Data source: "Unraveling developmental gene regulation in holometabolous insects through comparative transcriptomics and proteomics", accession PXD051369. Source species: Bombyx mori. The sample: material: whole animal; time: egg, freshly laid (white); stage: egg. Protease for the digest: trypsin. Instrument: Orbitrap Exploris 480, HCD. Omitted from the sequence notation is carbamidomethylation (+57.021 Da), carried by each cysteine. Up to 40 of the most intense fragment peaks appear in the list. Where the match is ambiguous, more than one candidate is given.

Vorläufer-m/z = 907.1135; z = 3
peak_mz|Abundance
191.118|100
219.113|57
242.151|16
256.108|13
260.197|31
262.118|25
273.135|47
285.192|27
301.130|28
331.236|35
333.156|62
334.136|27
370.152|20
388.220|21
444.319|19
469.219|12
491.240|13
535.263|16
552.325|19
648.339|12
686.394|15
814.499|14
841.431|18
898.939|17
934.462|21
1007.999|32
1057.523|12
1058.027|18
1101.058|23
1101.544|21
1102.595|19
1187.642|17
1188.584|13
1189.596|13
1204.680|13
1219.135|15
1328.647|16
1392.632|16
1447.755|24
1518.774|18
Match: AFNWSVFADYADETCKQELLAIK
Probability correct: 90%
Other possibilities: none close
Calculated mass: 2718.3000 Da
Explained intensity: 63%
Backbone bonds with an ion: 14 of 22
Source protein: Ran-specific GTPase-activating protein (732903, Q1HQ76)
Location: 119-141
Measured neutral mass: 2718.319 Da
Order not fixed by the main ion series: A1-F2, D12-K16, Q17-L19, I22-K23
Peak annotations: 191.12 a2, 333.16 b3, 219.11 b2, 273.14 internal-NW-CO, 331.24 y3, 1008.00 y17(2+), 260.20 y2, 301.13 internal-NW, 262.12 internal-FN, 1447.76 y12, 1101.06 y19(2+), 934.46 y16(2+), 444.32 y4, 1518.77 y13, 841.43 y14(2+), 1058.03 y18(2+)+i, 898.94 y15(2+), 814.50 y7, 1057.52 y18(2+)